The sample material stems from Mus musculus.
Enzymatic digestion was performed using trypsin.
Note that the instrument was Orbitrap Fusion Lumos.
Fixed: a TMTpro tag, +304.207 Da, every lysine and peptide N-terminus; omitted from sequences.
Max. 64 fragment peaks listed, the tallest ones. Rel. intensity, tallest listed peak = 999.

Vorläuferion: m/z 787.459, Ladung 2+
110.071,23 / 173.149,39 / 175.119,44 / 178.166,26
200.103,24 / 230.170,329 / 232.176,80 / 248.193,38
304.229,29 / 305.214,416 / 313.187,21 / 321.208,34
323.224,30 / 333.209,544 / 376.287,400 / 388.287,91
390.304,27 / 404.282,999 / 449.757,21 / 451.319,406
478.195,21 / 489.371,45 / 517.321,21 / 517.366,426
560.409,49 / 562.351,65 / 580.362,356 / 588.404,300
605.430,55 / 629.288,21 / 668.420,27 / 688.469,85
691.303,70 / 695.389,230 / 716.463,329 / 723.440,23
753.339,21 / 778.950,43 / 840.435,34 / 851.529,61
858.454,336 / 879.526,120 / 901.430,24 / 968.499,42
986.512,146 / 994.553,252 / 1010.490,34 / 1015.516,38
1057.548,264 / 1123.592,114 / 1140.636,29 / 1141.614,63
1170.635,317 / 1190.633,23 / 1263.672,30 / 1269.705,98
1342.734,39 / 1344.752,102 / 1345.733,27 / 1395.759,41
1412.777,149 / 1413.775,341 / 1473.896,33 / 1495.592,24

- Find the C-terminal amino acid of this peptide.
  Lysine, symbol K.

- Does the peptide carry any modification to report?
  Nope.

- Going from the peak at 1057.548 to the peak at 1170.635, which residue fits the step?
  Taking the difference yields 113.087, in agreement with leucine or isoleucine (L/I), residue mass 113.084.

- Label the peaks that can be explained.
  y1 +K = 451.319; y2 +E = 580.362; y3 +D = 695.389; y4 +Y = 858.454; y5 +Q = 986.512; y6 +A = 1057.548; y7 +L = 1170.635; b1 +V = 404.282; b2 +L = 517.366; b3 +A = 588.404; b4 +Q = 716.463; b5 +Y = 879.526; b6 +D = 994.553; b7 +E = 1123.592; y2-H2O = 562.351; y4-H2O = 840.435; y5-H2O = 968.499; a1 = 376.287; a2 = 489.371; a3 = 560.409; a4 = 688.469; a5 = 851.529; parent-NH3^2 = 778.950; internal AQ = 200.103; internal LAQ = 313.187; internal AQYD = 478.195; tag ion = 305.214

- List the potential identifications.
  1. VLAQYDEK (secure, 99%)

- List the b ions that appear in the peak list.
  b1, b2, b3, b4, b5, b6 and b7.

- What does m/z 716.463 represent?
  That peak, m/z 716.463, is b4: the first 4 residues (VLAQ), charge 1+.

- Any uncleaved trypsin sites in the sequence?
  Zero.